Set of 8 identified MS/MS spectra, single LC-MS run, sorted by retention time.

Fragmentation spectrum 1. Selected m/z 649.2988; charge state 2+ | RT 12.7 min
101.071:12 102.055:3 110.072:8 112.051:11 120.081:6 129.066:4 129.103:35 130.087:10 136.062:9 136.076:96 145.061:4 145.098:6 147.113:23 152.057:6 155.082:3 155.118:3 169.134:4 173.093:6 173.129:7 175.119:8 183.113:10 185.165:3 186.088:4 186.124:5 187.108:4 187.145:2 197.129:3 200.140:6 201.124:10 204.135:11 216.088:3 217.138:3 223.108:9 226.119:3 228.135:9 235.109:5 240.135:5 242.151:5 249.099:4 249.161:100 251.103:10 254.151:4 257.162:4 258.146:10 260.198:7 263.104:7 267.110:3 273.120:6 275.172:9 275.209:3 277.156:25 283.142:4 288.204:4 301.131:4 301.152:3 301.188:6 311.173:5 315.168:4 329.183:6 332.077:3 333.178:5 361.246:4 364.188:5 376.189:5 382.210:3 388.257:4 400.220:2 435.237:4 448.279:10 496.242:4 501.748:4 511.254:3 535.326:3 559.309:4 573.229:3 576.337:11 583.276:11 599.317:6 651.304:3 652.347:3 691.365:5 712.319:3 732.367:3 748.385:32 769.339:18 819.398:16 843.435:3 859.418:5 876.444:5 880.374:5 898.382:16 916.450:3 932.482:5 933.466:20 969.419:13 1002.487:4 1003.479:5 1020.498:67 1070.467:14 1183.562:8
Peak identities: {"imm. Y": 136.076, "y1-H2O": 129.103, "y1": 147.113, "y7": 769.339, "y8": 898.382, "y10": 1070.467, "y9": 969.419, "a2": 101.071, "y2": 204.135, "y5": 583.276, "y1-NH3": 130.087, "b3": 228.135, "a4": 301.188, "b4": 329.183, "a3": 200.140, "y2-H2O": 186.124, "y8-H2O": 880.374, "y3": 333.178, "b4-H2O": 311.173, "y2-NH3": 187.108, "y4": 496.242, "b2": 129.066, "y3-H2O": 315.168, "b5-H2O": 382.210, "imm. E": 102.055, "y6": 712.319, "b6-H2O": 511.254, "b5": 400.220}
Leading candidate: GAVTAEGESYEGK
Estimated confidence: 0.99

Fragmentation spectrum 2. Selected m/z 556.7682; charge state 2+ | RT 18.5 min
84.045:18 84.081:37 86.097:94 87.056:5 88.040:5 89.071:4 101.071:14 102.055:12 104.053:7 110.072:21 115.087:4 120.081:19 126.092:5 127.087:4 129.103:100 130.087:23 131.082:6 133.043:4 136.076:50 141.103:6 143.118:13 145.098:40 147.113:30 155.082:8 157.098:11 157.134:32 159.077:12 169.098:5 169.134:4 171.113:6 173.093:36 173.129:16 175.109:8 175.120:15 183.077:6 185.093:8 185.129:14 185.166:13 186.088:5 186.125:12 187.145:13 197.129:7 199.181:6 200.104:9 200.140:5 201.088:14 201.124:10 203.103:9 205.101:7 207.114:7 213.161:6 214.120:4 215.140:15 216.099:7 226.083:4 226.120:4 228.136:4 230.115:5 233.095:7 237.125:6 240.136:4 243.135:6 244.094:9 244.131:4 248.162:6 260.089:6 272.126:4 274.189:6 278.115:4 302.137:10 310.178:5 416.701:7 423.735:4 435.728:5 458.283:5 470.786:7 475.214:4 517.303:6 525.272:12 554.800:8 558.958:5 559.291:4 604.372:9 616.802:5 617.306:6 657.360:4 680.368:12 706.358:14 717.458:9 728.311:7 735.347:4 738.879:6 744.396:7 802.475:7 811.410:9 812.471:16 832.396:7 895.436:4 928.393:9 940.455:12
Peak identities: {"y1-H2O": 129.103, "imm. Y": 136.076, "a2": 145.098, "imm. K-NH3": 84.081, "b2": 173.093, "y1": 147.113, "y1-NH3": 130.087, "imm. E-H2O": 84.045, "y8": 940.455, "y6": 680.368, "imm. E": 102.055, "b3": 302.137, "y7": 811.410, "b2-H2O": 155.082, "imm. M": 104.053, "y5": 517.303, "internal AEA": 272.126}
Leading candidate: TAEMYAEAVK
Estimated confidence: 0.99

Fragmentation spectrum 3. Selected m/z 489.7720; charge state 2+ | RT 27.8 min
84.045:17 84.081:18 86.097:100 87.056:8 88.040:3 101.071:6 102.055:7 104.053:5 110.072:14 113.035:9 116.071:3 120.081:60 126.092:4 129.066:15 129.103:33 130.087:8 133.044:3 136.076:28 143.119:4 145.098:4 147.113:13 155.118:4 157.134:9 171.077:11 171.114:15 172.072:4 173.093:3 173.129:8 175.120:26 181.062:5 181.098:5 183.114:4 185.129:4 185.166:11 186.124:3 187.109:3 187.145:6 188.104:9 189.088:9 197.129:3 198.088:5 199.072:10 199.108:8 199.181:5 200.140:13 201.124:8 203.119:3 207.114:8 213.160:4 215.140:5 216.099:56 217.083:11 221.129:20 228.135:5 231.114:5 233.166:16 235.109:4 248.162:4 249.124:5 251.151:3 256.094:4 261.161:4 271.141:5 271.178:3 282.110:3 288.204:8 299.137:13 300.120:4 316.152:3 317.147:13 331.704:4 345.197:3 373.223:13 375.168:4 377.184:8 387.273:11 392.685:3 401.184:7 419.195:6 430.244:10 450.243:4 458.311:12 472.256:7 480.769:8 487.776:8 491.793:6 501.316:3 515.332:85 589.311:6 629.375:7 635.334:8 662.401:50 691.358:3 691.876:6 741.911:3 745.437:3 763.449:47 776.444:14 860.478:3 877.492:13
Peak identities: {"imm. L/I": 86.097, "y5": 515.332, "imm. F": 120.081, "b2": 216.099, "y6": 662.401, "y7": 763.449, "y1": 175.120, "internal TF-CO": 221.129, "internal AV": 171.114, "internal GA": 129.066, "b3-H2O": 299.137, "b3": 317.147, "y8": 877.492, "y7-H2O²⁺": 373.223, "y4": 458.311, "y3": 387.273, "internal VL-CO": 185.166, "b2-NH3": 199.072, "y8-H2O²⁺": 430.244, "a2": 188.104, "internal TFGA": 377.184, "imm. N": 87.056, "y2": 288.204, "prec-H2O²⁺": 480.769, "internal GA-CO": 101.071, "internal GAV": 228.135, "internal TF-H2O": 231.114, "b2-H2O": 198.088, "internal TF": 249.124, "internal AV-CO": 143.119, "b3-NH3": 300.120, "y6²⁺": 331.704, "internal VL": 213.160, "y2-NH3": 271.178, "y7-H2O": 745.437}
Leading candidate: TNTFGAVLR
Estimated confidence: 0.99

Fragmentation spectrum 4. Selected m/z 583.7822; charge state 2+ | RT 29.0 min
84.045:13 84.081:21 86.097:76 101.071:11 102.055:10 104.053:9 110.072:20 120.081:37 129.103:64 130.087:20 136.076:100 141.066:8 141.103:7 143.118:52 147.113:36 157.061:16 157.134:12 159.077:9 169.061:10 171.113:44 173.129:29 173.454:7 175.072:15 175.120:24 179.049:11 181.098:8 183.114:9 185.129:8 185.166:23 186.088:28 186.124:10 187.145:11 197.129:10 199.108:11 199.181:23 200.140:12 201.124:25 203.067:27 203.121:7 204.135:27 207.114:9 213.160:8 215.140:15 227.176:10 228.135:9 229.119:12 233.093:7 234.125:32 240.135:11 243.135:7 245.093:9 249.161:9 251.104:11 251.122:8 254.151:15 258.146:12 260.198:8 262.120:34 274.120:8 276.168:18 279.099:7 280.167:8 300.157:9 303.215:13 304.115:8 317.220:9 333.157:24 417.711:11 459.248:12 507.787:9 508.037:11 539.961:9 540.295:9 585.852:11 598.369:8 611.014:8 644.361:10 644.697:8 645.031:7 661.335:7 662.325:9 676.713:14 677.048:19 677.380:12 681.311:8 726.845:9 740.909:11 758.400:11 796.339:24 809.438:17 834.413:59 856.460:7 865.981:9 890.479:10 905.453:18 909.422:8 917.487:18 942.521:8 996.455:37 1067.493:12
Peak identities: {"imm. L/I": 86.097, "y1-H2O": 129.103, "a2": 143.118, "b2": 171.113, "y8": 996.455, "imm. F": 120.081, "y1": 147.113, "y6": 796.339, "imm. K-NH3": 84.081, "y1-NH3": 130.087, "imm. E-H2O": 84.045, "y9": 1067.493, "b3": 258.146, "b3-H2O": 240.135, "imm. E": 102.055, "y7": 909.422, "y5": 681.311}
Leading candidate: VASLDEEFEK
Estimated confidence: 0.99

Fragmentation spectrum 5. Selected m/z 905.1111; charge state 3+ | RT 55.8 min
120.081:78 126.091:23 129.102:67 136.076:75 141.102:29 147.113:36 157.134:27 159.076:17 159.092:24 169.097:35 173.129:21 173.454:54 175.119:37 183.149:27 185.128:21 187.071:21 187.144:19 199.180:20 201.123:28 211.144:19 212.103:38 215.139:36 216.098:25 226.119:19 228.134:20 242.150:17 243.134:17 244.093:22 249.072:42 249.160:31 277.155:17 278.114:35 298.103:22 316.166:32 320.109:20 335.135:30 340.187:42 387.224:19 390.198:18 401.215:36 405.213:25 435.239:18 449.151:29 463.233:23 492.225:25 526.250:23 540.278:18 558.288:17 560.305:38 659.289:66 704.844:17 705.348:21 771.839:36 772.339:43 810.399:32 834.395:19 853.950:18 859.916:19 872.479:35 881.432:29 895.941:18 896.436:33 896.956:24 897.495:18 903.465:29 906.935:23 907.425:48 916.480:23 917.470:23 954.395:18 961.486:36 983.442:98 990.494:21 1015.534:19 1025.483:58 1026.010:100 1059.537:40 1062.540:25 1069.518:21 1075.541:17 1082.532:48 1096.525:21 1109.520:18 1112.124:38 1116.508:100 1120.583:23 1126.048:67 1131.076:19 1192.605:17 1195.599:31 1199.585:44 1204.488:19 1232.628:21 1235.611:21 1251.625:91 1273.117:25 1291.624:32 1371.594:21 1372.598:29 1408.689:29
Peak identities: {"imm. F": 120.081, "y1-H2O": 129.102, "y22²⁺": 1126.048, "y21²⁺": 1082.532, "y23²⁺": 1199.585, "y5": 560.305, "y1": 147.113, "b2": 169.097, "b3": 316.166, "a2": 141.102, "y25³⁺": 881.432, "y24²⁺": 1273.117, "b4": 463.233, "y8": 917.470, "y16²⁺": 859.916, "y3": 390.198, "a4": 435.239}
Leading candidate: APFFSGGAFLNSTNSNAINKDAVNEK
Estimated confidence: 0.90

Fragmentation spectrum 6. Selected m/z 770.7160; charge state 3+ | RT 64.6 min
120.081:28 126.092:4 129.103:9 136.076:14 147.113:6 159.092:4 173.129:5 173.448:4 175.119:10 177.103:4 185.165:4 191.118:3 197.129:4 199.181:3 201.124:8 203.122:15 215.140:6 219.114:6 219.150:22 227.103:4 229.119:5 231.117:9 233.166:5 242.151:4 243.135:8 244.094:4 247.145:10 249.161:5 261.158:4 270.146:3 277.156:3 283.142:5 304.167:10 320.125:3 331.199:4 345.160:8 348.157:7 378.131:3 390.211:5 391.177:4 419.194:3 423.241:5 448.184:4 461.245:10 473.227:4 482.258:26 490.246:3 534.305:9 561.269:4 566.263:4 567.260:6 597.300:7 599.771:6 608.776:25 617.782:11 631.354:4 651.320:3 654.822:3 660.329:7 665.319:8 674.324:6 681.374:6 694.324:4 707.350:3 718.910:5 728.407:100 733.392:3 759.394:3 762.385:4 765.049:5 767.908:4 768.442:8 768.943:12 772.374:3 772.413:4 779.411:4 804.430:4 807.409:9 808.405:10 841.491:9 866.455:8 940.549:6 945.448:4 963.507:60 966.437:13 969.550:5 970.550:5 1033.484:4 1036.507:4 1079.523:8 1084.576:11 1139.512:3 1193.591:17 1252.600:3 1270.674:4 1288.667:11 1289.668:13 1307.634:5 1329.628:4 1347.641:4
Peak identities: {"y8": 963.507, "imm. F": 120.081, "y8²⁺": 482.258, "b11-H2O²⁺": 608.776, "imm. Y": 136.076, "b11²⁺": 617.782, "y1": 175.119, "y4": 534.305, "b12-H2O²⁺": 665.319, "y7": 866.455, "b10²⁺": 567.260, "y5": 681.374, "b12²⁺": 674.324, "prec-NH3³⁺": 765.049, "internal PGQ": 283.142, "b12": 1347.641, "b8²⁺": 473.227, "b12-H2O": 1329.628, "b8": 945.448}
Leading candidate: EDLEHLAHMGTLPGQFPYVR
Estimated confidence: 0.90

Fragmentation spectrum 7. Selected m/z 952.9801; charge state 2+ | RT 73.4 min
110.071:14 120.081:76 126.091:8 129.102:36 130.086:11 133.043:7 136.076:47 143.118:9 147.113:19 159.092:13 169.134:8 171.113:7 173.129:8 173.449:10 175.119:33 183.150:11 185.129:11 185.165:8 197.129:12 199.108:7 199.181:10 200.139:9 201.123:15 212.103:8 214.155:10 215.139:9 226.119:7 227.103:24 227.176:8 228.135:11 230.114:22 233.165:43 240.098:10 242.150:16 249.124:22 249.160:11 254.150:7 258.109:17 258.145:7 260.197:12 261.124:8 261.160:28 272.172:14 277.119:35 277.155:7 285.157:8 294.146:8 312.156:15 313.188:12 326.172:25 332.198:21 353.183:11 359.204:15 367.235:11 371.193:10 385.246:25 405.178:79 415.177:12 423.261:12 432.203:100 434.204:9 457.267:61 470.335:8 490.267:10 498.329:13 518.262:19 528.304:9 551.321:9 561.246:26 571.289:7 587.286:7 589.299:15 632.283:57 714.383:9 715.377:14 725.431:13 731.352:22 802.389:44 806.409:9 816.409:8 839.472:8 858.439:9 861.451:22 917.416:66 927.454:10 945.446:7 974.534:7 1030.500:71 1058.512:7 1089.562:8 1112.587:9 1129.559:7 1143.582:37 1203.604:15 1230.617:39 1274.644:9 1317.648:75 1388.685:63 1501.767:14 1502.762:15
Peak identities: {"imm. F": 120.081, "y11": 1388.685, "imm. Y": 136.076, "a2": 233.165, "y1-H2O": 129.102, "b2": 261.160, "y6": 861.451, "b3": 332.198, "y1": 147.113, "y9": 1203.604, "y3": 423.261, "y2": 260.197, "y1-NH3": 130.086, "y10": 1274.644, "y4": 551.321, "y5": 714.383, "y8": 1089.562, "b8": 816.409, "y7": 974.534}
Leading candidate: FIAANNANDIFYQYLK
Estimated confidence: 0.99
Probably mixed in: FEQLASSLIDAVAEPC(cam)R [z=2] - y1 175.119, b2 277.119, b3 405.178, y3 432.203, b4 518.262, y4 561.246, b5 589.299, y5 632.283, y6 731.352, y7 802.389, y8 917.416, y9 1030.500, y10 1143.582, y11 1230.617, y12 1317.648, y14 1501.767

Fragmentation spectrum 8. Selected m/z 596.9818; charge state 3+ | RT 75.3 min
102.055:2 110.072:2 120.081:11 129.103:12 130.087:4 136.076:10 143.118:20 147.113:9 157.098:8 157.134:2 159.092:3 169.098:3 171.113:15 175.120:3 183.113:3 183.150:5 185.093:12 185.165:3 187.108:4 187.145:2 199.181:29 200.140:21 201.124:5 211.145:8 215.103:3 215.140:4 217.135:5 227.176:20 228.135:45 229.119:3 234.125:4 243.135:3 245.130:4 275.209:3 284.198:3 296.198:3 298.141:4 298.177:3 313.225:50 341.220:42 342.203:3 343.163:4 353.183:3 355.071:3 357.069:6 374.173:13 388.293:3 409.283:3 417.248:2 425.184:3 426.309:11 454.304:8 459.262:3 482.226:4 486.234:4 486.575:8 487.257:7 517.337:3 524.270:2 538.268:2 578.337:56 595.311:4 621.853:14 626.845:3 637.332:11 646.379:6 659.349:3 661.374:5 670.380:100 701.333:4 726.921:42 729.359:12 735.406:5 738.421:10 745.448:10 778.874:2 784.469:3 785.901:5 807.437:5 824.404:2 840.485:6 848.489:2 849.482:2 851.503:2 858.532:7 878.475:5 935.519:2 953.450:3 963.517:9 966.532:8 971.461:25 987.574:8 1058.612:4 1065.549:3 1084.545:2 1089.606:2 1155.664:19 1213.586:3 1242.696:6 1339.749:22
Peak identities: {"y1-H2O": 129.103, "imm. F": 120.081, "y6": 637.332, "imm. Y": 136.076, "y1": 147.113, "y8": 807.437, "y9": 878.475, "a2": 234.125, "b5": 701.333, "y1-NH3": 130.087, "b3": 425.184, "b4": 538.268, "y4": 417.248}
Leading candidate: NFYLYPLAGIGYGNVK
Estimated confidence: 0.90

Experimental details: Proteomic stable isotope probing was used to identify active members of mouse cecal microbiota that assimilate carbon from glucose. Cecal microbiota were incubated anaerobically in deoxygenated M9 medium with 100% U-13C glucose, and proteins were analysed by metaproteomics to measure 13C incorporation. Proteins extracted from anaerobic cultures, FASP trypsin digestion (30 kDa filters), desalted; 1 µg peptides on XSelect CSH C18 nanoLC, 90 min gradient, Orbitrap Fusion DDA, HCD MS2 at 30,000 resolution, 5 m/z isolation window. Sample conditions: organism: mouse cecal microbiota; treatment: 100% U-13C glucose labelling; medium: deoxygenated M9 medium with 0.3 g/L sodium thioglycolate; setting: anaerobic incubation. Enzyme: trypsin. Setup: Orbitrap Fusion Lumos, HCD.